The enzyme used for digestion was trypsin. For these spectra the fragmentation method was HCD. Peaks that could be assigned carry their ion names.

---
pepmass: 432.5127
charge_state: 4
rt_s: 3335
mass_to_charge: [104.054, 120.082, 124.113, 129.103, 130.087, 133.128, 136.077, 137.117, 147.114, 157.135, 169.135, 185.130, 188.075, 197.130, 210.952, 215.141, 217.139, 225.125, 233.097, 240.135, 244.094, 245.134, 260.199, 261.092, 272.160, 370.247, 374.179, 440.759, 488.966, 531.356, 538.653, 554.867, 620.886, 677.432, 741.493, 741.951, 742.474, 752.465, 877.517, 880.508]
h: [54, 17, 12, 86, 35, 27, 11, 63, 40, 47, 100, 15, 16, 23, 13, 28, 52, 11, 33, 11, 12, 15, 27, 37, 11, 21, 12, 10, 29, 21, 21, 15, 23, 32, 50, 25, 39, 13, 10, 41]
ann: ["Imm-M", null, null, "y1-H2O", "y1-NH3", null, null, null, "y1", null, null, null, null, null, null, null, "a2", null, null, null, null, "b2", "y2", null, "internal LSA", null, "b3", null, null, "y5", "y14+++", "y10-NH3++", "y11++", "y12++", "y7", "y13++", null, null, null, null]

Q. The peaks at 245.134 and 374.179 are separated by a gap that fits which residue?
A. A difference of 129.045 is observed; it matches glutamate (E), residue mass 129.043.

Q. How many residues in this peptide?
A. It has 15 residues.

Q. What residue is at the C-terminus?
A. Lysine, symbol K.

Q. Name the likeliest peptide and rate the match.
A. LMEIDQKKPLSAIIK
Confidence in the match: almost certain, 99%
Close rivals: -

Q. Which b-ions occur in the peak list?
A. b2 and b3.

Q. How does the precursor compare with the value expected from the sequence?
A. The theoretical m/z is 432.5088, which gives an error of +8.9 ppm.

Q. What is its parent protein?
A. Engulfment and cell motility protein 1 (ELMO1, Q92556), residues 21 to 35.

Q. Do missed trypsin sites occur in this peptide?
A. n = 1; after K7.